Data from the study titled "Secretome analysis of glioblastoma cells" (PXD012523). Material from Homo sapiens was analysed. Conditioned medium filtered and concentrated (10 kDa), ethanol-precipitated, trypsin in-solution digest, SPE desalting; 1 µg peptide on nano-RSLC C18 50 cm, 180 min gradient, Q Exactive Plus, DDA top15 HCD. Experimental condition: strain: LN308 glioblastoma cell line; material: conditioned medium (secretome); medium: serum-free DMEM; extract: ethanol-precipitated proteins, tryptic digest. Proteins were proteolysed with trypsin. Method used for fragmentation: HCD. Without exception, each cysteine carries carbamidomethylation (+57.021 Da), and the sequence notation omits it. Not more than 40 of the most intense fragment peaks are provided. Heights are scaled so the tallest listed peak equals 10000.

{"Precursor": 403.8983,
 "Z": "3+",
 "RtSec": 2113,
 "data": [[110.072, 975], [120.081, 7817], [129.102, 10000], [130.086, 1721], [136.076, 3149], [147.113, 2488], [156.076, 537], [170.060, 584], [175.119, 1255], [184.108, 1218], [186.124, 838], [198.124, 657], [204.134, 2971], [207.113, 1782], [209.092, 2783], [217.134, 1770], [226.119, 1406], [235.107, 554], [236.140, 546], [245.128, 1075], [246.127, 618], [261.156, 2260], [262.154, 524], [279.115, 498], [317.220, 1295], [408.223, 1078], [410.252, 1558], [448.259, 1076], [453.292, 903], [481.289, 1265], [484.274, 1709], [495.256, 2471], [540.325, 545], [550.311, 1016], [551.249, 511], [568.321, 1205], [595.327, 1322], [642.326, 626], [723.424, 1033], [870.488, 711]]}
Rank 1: NKPFKFMLGK
Est. probability: 99%
Modified residues: none; Intensity explained: 52%; Order taken from the database: N1-K2
Interpreted peaks: {"120.081": "imm F", "129.102": "y1-H2O", "130.086": "y1-NH3", "147.113": "y1", "186.124": "y2-H2O", "204.134": "y2", "226.119": "b2-NH3", "317.220": "y3", "448.259": "y4", "484.274": "y8²⁺", "595.327": "y5", "723.424": "y6", "870.488": "y7"}
Probably mixed in: RPVGASFSFGGK, 3+, precursor 403.88. Ions: y3 261.156, y4 408.223, b4 410.252, b5 481.289, y5 495.256, b6 568.321, y6 642.326